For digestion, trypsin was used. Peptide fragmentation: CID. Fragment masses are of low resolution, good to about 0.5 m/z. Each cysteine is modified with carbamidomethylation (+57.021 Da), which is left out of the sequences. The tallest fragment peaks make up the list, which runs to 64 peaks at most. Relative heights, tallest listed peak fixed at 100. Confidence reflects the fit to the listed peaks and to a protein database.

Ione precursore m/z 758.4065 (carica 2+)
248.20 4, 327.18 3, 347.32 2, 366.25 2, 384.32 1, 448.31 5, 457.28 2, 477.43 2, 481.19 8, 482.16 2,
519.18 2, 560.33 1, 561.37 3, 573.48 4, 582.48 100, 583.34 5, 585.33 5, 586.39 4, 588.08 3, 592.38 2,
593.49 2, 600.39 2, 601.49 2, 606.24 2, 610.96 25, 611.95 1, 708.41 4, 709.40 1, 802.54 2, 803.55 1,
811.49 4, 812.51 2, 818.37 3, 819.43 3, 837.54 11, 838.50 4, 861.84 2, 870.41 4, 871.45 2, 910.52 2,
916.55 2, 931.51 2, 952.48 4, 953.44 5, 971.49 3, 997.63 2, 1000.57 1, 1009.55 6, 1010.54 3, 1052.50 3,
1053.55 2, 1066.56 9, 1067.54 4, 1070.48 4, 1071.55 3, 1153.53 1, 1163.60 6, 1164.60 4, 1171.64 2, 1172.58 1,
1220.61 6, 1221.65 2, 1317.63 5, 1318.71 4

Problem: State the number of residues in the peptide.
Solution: Number of residues: 15.

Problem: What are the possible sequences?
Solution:
1. VVPGPGGDEFLTVTK [0.99]

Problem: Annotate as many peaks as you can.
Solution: y11(2+) 582.48 | y12(2+) 610.96 | y7 837.54 | y10 1066.56 | y11 1163.60 | y12 1220.61 | y9 1009.55 | y4 448.31 | y13 1317.63 | y2 248.20 | y6 708.41 | y11 M+1 1164.60 | y13 M+1 1318.71 | y7 M+1 838.50 | y8 952.48 | y10 M+1 1067.54 | y5 561.37 | y9 M+1 1010.54 | y12 M+1 1221.65 | y3 347.32 | y6 M+1 709.40

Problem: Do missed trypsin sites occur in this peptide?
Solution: No missed sites.

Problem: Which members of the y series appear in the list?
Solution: y2, y3, y4, y5, y6, y7, y8, y9, y10, y11, y12 and y13.

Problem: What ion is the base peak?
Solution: m/z 582.48 is assigned as y11(2+), that is, the last 11 residues (PGGDEFLTVTK), charge 2+.

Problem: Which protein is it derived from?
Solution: Oxidoreductase (B9G79_11355, A0A1Z3N9M5, Bdellovibrio bacteriovorus), residues 245 to 259.